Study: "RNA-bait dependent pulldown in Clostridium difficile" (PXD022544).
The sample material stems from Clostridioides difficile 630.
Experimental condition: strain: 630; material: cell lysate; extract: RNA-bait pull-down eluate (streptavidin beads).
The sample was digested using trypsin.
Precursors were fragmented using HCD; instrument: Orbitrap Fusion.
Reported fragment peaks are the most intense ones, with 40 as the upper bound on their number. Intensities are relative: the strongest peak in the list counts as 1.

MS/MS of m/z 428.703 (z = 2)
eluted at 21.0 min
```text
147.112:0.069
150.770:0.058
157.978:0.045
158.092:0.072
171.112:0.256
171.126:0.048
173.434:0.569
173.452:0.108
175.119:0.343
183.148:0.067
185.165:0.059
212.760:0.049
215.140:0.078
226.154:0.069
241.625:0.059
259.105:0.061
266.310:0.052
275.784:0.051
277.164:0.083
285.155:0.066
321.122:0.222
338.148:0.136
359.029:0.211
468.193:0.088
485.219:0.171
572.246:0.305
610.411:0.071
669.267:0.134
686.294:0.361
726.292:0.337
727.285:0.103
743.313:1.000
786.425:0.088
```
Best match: LGNSFM[Dioxidation]R, 90%
Mods: dioxidation on M6; Elemental formula: C35H57N11O12S; Protein: DNA gyrase subunit B (gyrB, Q18C89); Protein positions: 340-346; Precursor neutral mass: 855.391 Da; Stretches of unproven order: none
Marked peaks: 175.119 [y1 +R] | 338.148 [y2 +M[Dioxidation]] | 485.219 [y3 +F] | 572.246 [y4 +S] | 686.294 [y5 +N] | 743.313 [y6 +G] | 171.112 [b2 +LG] | 285.155 [b3 +N] | 158.092 [y1-NH3] | 321.122 [y2-NH3] | 468.193 [y3-NH3] | 669.267 [y5-NH3] | 726.292 [y6-NH3] | 259.105 [GNS internal]